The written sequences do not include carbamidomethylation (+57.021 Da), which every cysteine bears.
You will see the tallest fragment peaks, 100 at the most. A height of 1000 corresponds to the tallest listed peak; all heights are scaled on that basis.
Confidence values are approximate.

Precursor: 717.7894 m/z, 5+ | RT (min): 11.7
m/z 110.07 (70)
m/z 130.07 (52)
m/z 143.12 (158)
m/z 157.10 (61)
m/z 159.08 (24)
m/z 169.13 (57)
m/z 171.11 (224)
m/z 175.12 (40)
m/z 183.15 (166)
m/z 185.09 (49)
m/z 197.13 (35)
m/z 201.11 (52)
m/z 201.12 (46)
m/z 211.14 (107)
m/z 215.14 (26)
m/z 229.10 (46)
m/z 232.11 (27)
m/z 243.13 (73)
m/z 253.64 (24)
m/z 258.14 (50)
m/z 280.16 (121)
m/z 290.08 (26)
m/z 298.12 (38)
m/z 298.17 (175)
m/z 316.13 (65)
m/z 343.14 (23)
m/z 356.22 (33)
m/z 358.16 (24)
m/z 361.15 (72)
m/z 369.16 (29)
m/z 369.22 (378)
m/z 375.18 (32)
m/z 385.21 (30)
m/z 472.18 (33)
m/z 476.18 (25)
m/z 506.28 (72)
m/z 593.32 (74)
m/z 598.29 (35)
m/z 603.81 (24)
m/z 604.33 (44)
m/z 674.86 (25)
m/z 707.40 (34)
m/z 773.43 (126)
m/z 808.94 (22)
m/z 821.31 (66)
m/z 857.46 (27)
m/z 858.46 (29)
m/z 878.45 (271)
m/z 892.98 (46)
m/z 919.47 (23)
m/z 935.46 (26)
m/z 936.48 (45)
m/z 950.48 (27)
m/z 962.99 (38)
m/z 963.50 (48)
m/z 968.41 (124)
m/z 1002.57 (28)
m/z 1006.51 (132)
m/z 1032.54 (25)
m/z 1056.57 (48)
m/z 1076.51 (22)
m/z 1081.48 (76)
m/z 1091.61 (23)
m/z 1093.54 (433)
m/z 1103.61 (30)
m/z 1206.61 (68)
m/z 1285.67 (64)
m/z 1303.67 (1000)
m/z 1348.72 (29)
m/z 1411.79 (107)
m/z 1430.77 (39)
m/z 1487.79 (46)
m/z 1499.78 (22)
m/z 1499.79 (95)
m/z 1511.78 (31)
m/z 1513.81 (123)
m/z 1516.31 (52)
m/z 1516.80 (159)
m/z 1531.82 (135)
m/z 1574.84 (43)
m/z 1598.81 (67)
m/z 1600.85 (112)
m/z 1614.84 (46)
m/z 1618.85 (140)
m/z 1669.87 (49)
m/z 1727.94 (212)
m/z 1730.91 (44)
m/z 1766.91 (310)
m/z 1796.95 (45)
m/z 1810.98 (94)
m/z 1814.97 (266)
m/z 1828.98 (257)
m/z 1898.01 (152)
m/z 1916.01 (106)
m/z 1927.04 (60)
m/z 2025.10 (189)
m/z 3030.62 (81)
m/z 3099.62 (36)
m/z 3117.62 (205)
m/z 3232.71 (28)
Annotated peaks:
y1+ 175.12
y3+ 369.22
y4+ 506.28
y4++ 253.64
y5+ 593.32
y8+ 878.45
y9+ 1006.51
y10+ 1093.54
y11+ 1206.61
y11++ 603.81
y12+ 1303.67
y14+ 1499.79
y15+ 1600.85
y16++ 857.46
y17++ 892.98
y21++ 1103.61
y29+ 3030.62
y30+ 3117.62
b2+ 171.11
b3+ 258.14
y10-NH3+ 1076.51
y12-H2O+ 1285.67
y30-H2O+ 3099.62
b16-H2O+ 1614.84
b30-H2O++ 1487.79
b31-NH3++ 1531.82
a2+ 143.12
internal SP-CO 157.10
internal AS 159.08
internal PV-CO 169.13
internal PL-CO 183.15
internal SP 185.09
internal PV 197.13
internal PL 211.14
internal LT 215.14
internal SPL-H2O 280.16
internal SPL 298.17
internal SPLS 385.21
internal PLSQGD 598.29
Imm-H 110.07
Suggested sequence: VASPLSPTSLTHTSRPPAALTPVPLSQGDLSHPPR, high, 99%
Modifications: none
Elemental formula: C158H258N46O49
Calculated monoisotopic mass: 3583.9111 Da
Intensity explained: 54%
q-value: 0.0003
Measured neutral mass: 3583.911 Da

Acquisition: Proteolysis: trypsin. Acquired on Orbitrap Fusion Lumos.